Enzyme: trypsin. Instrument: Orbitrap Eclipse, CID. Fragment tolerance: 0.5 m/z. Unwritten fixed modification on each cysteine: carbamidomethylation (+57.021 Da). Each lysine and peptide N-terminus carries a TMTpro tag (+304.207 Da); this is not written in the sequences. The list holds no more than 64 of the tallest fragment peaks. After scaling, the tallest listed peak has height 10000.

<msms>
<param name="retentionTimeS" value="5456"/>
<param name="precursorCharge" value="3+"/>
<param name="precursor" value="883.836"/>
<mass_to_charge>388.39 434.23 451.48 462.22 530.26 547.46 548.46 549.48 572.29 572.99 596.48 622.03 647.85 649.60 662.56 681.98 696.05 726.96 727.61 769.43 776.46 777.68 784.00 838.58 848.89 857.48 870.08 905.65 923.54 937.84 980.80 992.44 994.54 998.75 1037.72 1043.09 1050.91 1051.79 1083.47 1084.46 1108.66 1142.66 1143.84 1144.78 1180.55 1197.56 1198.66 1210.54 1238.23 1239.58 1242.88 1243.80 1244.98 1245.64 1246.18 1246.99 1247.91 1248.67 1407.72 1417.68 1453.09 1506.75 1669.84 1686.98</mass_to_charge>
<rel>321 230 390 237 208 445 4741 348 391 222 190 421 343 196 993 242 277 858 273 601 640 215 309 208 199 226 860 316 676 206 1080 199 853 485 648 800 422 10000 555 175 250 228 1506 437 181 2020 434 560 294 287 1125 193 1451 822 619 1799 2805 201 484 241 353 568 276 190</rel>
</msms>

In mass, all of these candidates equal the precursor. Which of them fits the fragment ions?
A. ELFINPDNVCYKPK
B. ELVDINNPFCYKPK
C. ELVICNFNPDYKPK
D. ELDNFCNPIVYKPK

ELDNFCNPIVYKPK, listed as D. Ion types: b and y; matched: 12 for A, 11 for B, 12 for C and 24 for D.

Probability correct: 99%
Fragment matches: b12^2 (1051.79), y2 (548.46), b7 (1197.56), y4 (1143.84), y5 (1242.88), y3 (980.80), b3 (662.56), y7^2 (726.96), y11^2 (994.54), b5 (923.54), b4 (776.46), b10 (1506.75), b6 (1083.47), b9 (1407.72), b2 (547.46), y4 13C (1144.78), b7 13C (1198.66), y5^2 (622.03), y1 (451.48), y7 (1453.09), y2 13C (549.48), b8^2 (647.85), y8^2 (784.00), b11 (1669.84), y13^2 (1108.66), b1 (434.23), y10^2 (937.84), y5 13C (1243.80), b6 13C (1084.46)